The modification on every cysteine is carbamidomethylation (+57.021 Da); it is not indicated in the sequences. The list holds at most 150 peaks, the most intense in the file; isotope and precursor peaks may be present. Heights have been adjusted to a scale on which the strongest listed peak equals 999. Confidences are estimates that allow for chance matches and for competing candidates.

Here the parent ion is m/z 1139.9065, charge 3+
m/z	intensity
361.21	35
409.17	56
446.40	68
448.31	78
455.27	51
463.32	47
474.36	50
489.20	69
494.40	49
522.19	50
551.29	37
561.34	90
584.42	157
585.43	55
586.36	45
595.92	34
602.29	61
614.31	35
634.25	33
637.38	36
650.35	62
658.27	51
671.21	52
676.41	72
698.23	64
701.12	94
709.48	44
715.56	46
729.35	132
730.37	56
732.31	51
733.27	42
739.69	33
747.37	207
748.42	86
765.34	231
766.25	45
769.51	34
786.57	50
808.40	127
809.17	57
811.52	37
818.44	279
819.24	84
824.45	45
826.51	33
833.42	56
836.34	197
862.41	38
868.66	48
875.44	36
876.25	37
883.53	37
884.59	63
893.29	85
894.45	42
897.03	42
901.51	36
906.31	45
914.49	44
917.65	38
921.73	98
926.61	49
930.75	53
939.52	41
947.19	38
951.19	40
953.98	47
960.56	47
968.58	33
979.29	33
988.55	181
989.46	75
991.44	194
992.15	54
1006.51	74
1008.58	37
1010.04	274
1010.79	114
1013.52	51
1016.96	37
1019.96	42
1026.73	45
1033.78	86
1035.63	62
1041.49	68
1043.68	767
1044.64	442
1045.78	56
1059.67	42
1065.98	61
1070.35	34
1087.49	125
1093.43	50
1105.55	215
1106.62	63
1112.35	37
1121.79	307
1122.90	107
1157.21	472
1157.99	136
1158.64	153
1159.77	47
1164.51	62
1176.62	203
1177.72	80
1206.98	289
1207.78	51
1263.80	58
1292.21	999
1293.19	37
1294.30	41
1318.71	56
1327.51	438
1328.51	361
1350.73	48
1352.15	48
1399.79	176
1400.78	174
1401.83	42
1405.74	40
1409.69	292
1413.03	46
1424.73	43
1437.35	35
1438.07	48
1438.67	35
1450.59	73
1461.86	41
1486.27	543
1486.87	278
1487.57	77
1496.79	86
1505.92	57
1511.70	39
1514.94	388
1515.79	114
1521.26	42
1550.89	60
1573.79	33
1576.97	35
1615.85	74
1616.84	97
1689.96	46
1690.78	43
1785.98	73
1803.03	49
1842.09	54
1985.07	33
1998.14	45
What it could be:
#1 GFDAGPGYAGLVAGDIDLITDGWLPLTHADYVK [secure, 99%]
Molecular formula: C158H233N37O48
Calculated monoisotopic mass: 3416.6929 Da
Intensity explained: 45%
Measured neutral mass: 3416.698 Da
Explained peaks:
833.42	y7
1043.68	y9 +PL
1399.79	y12 +GWL
1615.85	y14 +TD
1842.09	y16 +LI
921.73	y16^2
1035.63	y18^2 +ID
729.35	y19^3 +D
1121.79	y20^2 +G
1157.21	y21^2 +A
1206.98	y22^2 +V
1327.51	y25^2 +AGL
1437.35	y27^2 +GY
1033.78	y30^3 +AGP
448.31	b5
602.29	b7 +PG
765.34	b8 +Y
836.34	b9 +A
1006.51	b11 +GL
1105.55	b12 +V
1176.62	b13 +A
1461.86	b16 +GDI
1689.96	b18 +DL
1803.03	b19 +I
747.37	b8-H2O
818.44	b9-H2O
875.44	b10-H2O
988.55	b11-H2O
1087.49	b12-H2O
1158.64	b13-H2O
808.40	a9 or y14^2
893.29	b10 or b19-H2O^2
1010.04	b21^2 or y29^3
748.42	b8-H2O M+1
766.25	b8 M+1
819.24	b9-H2O M+1
989.46	b11-H2O M+1
1044.64	y9 M+1
1106.62	b12 M+1
1159.77	b13-H2O M+1
1177.72	b13 M+1
1400.78	y12 M+1
1690.78	b18 M+1

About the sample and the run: Taxonomy: Cutibacterium granulosum DSM 20700. The digest was prepared with trypsin. These are CID spectra acquired on Orbitrap Fusion Lumos. Fragment masses are of low resolution, good to about 0.5 m/z.